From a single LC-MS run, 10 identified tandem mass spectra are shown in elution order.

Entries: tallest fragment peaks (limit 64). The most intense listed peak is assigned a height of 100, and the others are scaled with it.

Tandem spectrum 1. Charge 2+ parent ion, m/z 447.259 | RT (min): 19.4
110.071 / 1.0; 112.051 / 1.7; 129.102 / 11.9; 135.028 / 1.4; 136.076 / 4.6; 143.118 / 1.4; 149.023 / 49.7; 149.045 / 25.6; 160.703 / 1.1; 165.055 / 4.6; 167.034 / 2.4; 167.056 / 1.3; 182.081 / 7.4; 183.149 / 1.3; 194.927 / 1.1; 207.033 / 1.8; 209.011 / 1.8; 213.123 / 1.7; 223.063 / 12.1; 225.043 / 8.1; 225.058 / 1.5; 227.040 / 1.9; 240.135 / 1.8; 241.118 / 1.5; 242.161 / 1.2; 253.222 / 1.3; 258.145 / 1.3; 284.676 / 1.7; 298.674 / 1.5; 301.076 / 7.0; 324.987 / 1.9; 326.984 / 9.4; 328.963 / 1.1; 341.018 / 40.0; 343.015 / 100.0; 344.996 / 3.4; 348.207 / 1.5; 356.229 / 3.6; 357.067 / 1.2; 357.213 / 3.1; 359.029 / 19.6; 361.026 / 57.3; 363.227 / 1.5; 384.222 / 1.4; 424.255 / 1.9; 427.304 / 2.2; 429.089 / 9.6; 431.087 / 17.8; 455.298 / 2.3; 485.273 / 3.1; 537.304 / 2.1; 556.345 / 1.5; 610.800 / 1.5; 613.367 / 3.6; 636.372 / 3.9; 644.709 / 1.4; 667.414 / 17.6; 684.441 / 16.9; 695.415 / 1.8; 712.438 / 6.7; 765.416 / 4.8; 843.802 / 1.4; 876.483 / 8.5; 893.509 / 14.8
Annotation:
imm(Y) 136.076
y1 182.081
b2-H2O 240.135
b2-NH3 241.118
b2 258.145
b6-NH3(2+) 298.674
b7-NH3(2+) 348.207
b3 357.213
y5 537.304
b6 613.367
y6 636.372
a7 684.441
b7-NH3 695.415
b7 712.438
y7 765.416
prec 893.509
Peptide matches:
#1 KEVKGAVY: 0.90
Observed mass: 892.503 Da | Order not shown by the fragments: K4-A6

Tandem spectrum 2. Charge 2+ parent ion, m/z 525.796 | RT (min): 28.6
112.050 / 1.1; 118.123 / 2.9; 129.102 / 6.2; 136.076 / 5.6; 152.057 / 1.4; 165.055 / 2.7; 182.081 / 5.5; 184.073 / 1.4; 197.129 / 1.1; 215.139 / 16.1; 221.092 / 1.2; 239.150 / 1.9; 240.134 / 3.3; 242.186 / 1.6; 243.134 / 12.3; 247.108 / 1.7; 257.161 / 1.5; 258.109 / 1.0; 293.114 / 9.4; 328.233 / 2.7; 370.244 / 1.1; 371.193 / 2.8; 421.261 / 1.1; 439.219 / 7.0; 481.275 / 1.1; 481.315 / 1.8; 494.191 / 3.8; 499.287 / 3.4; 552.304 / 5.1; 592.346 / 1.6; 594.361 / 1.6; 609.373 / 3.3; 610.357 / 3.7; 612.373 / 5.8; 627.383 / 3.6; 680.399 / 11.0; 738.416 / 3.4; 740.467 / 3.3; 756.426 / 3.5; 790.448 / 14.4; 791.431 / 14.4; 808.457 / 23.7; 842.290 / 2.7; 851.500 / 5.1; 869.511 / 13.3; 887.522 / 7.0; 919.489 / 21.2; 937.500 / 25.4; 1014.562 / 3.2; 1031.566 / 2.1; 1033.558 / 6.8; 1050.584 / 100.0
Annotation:
imm(Y) 136.076
y1 182.081
a2 215.139
internal KI 242.186
b2 243.134
internal QK 257.161
internal EQ 258.109
y2-H2O 293.114
internal QKI 370.244
b3 371.193
y3 439.219
b4-H2O 481.275
b4 499.287
y4 552.304
b5-H2O 594.361
b5 612.373
y5 680.399
b6 740.467
y6-H2O 790.448
y6-NH3 791.431
y6 808.457
b7-H2O 851.500
b7 869.511
y7-H2O 919.489
y7 937.500
prec 1050.584
Peptide matches:
#1 IEQKIKEY: 0.99
Observed mass: 1049.577 Da | Order not shown by the fragments: none

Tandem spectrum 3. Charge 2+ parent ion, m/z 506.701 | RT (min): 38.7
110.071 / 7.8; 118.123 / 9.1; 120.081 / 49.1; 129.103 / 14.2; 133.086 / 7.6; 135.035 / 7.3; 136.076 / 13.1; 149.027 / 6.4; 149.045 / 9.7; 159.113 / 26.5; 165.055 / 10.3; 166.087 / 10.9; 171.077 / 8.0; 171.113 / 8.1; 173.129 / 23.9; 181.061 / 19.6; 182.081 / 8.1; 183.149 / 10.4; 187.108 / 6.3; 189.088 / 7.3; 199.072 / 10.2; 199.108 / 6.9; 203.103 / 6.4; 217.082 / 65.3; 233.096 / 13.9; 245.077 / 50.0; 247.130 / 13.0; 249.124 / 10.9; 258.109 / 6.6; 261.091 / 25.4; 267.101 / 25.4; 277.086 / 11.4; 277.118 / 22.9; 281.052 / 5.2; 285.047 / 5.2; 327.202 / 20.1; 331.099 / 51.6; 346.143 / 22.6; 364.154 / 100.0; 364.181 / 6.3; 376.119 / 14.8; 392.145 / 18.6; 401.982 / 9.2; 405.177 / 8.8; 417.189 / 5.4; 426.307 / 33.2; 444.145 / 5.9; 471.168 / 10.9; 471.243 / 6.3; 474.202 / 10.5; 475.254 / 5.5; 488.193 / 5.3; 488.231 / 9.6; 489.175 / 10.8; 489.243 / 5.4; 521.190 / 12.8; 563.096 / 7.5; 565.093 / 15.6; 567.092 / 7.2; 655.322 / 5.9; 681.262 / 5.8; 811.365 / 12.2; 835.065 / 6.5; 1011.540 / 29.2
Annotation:
imm(F) 120.081
y2-CH4SO 203.103
a2 217.082
b2 245.077
y2 267.101
y3-H2O 346.143
y3 364.154
b3 392.145
internal FEQ 405.177
y4-H2O 474.202
b4 521.190
Peptide matches:
#1 DEFEQPTM(+15.99): 0.98
Observed mass: 1011.387 Da | Order not shown by the fragments: D1-E2, T7-M8

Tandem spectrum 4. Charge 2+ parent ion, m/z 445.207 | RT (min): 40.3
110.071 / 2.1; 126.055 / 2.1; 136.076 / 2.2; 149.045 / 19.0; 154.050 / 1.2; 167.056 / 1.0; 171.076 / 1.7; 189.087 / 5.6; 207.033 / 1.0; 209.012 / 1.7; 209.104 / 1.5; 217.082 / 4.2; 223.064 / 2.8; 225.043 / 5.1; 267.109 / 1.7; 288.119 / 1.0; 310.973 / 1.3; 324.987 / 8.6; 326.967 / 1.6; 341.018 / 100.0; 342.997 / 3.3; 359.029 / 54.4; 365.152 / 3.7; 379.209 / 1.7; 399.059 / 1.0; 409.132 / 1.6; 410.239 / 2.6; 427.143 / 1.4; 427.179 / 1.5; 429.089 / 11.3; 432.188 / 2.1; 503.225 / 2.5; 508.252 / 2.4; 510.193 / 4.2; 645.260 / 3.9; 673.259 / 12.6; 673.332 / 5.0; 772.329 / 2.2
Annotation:
imm(H) 110.071
imm(Y) 136.076
b2 267.109
b5 510.193
a6 645.260
b6 673.259
b7 772.329
Peptide matches:
#1 HEGDAYVV: 0.90
Observed mass: 888.399 Da | Order not shown by the fragments: H1-E2, G3-A5

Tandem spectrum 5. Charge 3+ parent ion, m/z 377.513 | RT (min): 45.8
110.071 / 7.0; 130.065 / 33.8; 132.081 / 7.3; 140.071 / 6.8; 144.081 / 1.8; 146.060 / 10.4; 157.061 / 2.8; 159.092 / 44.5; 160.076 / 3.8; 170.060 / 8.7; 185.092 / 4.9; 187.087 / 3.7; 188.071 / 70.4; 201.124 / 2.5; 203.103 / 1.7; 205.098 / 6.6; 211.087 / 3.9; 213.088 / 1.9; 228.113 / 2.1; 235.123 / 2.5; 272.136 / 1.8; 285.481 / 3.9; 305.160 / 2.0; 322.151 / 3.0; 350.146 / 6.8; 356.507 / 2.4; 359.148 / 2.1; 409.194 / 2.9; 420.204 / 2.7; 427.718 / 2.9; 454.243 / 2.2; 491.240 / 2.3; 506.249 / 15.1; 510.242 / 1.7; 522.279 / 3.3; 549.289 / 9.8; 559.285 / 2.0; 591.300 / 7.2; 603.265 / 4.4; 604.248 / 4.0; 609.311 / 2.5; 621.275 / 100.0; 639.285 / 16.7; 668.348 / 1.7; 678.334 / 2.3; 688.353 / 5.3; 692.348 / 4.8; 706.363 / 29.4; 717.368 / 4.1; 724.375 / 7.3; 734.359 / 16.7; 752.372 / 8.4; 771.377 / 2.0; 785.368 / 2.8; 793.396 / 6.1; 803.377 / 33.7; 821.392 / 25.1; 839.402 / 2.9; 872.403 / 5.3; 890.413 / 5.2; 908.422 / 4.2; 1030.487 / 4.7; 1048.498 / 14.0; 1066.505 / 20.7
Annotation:
imm(H) 110.071
imm(W) 159.092
y1-H2O 187.087
internal LS 201.124
a2 203.103
y1 205.098
b2-H2O 213.088
internal RD 272.136
b3-H2O 350.146
internal HRD 409.194
b7(2+) 420.204
b4-H2O 506.249
internal THRD 510.242
internal HRDL 522.279
b5-H2O 621.275
b5 639.285
a6 724.375
b6-H2O 734.359
b6 752.372
b7-H2O 821.392
b7 839.402
b8-H2O 908.422
Peptide matches:
#1 ETHRDLSSW: 0.99
Observed mass: 1129.517 Da | Order not shown by the fragments: E1-D5

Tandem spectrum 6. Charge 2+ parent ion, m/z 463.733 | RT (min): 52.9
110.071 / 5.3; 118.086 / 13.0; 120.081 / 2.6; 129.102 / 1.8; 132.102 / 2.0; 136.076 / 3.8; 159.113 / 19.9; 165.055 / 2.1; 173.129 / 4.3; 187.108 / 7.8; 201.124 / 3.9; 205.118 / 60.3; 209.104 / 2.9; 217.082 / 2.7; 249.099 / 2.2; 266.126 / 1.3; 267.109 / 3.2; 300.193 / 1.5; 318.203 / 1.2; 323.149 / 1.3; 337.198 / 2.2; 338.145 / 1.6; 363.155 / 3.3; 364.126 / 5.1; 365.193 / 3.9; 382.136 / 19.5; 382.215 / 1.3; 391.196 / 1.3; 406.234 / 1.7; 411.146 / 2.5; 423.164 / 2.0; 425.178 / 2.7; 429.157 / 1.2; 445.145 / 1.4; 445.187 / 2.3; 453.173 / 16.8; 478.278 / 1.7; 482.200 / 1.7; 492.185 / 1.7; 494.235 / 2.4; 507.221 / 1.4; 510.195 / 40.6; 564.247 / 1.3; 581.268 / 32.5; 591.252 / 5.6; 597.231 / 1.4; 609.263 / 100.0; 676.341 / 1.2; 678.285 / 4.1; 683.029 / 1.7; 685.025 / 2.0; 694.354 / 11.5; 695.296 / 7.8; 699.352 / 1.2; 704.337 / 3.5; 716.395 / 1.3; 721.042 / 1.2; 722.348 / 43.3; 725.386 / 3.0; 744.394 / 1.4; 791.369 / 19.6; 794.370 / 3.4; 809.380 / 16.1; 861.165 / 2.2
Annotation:
imm(H) 110.071
y1 118.086
internal IS-CO 173.129
y2-H2O 187.108
internal IS 201.124
y2 205.118
internal HA 209.104
a2 217.082
internal EH-H2O 249.099
internal HAG 266.126
internal EH 267.109
y3-H2O 300.193
y3 318.203
internal EHA 338.145
b3-H2O 364.126
internal HAGV 365.193
b3 382.136
a4 425.178
b4 453.173
a5 482.200
b5-H2O 492.185
b5 510.195
a6 581.268
b6-H2O 591.252
b6 609.263
a7 694.354
b7-H2O 704.337
b7 722.348
b8-H2O 791.369
b8 809.380
Peptide matches:
#1 DEHAGVISV: 0.99
Observed mass: 925.451 Da | Order not shown by the fragments: D1-H3

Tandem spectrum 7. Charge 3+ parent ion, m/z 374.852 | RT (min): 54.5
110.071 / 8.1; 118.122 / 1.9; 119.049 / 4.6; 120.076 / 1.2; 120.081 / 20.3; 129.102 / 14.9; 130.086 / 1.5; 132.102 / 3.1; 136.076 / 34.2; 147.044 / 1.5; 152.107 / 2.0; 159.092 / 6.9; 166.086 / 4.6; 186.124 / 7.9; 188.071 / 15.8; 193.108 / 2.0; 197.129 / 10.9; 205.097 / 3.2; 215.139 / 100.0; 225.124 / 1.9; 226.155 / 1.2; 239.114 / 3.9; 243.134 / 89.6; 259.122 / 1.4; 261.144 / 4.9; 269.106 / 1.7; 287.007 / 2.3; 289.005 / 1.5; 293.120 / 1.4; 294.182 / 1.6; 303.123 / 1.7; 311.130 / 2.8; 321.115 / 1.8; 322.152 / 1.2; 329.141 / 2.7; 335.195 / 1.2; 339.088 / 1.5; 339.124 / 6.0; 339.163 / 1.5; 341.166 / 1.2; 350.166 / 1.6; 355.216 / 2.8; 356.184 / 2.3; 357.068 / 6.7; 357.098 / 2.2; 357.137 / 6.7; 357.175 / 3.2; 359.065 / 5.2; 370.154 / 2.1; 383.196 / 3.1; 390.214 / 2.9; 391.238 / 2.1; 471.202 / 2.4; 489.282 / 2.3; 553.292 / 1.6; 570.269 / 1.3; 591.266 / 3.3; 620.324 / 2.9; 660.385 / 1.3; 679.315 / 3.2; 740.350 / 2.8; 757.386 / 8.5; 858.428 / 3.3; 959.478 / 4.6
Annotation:
imm(H) 110.071
imm(Y) 136.076
imm(W) 159.092
y1 205.097
y3 390.214
y4 489.282
y5 620.324
y6-NH3 740.350
y6 757.386
y7 858.428
y8 959.478
Peptide matches:
#1 YTTHMVGKW: 0.99
Observed mass: 1121.534 Da | Order not shown by the fragments: G7-K8

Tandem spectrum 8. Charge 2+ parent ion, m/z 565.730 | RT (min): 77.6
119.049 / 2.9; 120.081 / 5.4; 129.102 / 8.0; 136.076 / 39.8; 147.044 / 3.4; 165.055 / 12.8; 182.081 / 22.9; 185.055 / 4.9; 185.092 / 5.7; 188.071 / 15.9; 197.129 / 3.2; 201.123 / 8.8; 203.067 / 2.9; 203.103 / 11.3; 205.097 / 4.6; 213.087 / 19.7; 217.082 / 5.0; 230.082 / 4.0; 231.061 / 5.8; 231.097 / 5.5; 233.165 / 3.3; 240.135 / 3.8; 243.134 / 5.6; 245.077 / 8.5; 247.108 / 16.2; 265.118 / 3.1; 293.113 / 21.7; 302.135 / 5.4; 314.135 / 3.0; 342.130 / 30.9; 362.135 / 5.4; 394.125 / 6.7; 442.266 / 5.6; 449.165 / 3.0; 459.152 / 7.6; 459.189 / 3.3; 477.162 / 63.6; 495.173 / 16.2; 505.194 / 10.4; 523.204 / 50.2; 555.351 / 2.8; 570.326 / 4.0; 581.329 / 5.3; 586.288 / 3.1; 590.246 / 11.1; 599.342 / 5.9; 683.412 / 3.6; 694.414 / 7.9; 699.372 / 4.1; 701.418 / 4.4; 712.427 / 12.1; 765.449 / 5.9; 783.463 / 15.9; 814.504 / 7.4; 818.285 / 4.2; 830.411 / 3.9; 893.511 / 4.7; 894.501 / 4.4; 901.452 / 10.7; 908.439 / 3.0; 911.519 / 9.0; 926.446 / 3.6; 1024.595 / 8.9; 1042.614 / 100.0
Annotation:
imm(Y) 136.076
y1 182.081
a2 203.067
b2 231.061
y2-H2O 293.113
internal PDE 342.130
b3 394.125
b4-H2O 477.162
b4 495.173
y4-H2O 505.194
y4 523.204
b5-H2O 590.246
Peptide matches:
#1 DDYTIPDEY: 0.99
Observed mass: 1129.445 Da | Order not shown by the fragments: P6-E8
Apparently also in the isolation window: TEAMLYEKF [z=2] - b2 231.097, b3 302.135, y4 586.288, y5 699.372, y6 830.411, y7 901.452

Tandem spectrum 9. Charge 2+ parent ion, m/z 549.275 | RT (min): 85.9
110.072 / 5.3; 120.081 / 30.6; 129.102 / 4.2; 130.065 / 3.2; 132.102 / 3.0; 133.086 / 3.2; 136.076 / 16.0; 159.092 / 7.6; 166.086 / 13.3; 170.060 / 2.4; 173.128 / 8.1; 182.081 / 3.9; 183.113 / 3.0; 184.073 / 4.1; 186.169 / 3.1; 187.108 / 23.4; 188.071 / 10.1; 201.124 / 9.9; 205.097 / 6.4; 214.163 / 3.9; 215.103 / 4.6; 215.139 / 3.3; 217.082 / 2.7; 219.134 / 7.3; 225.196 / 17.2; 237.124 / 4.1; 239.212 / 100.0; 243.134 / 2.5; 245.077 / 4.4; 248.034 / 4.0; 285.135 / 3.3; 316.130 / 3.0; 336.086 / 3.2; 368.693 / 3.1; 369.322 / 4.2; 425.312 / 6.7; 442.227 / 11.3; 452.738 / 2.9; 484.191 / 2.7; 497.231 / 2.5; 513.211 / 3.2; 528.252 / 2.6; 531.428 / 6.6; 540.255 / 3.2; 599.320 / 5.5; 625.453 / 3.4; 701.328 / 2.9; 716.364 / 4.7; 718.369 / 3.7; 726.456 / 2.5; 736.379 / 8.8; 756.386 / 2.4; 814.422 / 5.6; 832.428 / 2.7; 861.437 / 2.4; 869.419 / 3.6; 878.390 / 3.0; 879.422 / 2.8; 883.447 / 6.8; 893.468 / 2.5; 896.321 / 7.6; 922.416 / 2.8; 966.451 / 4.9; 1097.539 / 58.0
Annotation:
imm(H) 110.072
imm(F) 120.081
y1 166.086
a2 187.108
b2 215.103
y2 237.124
y6(2+) 368.693
y7(2+) 442.227
y5 599.320
y6-H2O 718.369
y6 736.379
b6-H2O 756.386
y7 883.447
prec 1097.539
Peptide matches:
#1 DVFHKFSAF: 0.99
Observed mass: 1096.535 Da | Order not shown by the fragments: D1-V2, K5-S7

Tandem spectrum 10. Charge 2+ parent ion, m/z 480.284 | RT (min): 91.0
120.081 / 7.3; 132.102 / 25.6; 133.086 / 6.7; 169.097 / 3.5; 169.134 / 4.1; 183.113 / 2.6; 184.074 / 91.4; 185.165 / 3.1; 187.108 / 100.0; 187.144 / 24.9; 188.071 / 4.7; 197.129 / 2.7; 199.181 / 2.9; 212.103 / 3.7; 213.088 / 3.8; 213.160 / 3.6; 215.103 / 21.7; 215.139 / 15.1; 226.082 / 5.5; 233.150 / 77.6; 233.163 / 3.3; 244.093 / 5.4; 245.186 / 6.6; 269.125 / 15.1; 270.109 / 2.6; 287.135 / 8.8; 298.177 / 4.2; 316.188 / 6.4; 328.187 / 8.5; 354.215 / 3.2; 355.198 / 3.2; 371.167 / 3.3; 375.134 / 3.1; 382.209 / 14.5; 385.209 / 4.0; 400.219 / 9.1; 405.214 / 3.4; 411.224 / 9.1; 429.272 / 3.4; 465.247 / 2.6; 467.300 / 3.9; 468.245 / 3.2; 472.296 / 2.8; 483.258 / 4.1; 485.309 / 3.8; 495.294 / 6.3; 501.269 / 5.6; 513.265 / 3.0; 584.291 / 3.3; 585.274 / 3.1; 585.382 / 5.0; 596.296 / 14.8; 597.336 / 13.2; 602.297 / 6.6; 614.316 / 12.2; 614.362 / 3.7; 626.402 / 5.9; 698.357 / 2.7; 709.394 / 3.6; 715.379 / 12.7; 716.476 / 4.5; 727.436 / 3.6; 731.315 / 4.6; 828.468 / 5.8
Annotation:
y1 132.102
b2-H2O 226.082
b2 244.093
y2 245.186
b3 375.134
b5-H2O 584.291
b5-NH3 585.274
b5 602.297
b6-NH3 698.357
b6 715.379
y6 716.476
b7 828.468
Peptide matches:
#1 NEMKVLLI: 0.90
Observed mass: 958.553 Da | Order not shown by the fragments: N1-E2, K4-V5
Apparently also in the isolation window: DVIGQTITI [z=2] - b2 215.103, y2 233.150, b3 328.187, b4 385.209, b5 513.265, b6 614.316

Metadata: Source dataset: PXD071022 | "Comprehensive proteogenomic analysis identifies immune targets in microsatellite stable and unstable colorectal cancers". The sample was sourced from Homo sapiens. Experimental condition: material: primary tumor tissue (large intestine); clinical group: colorectal adenocarcinoma; extract: HLA class I peptides (W6/32 immunoprecipitation). The peptides were analyzed without enzymatic digestion. Recorded on Orbitrap Ascend.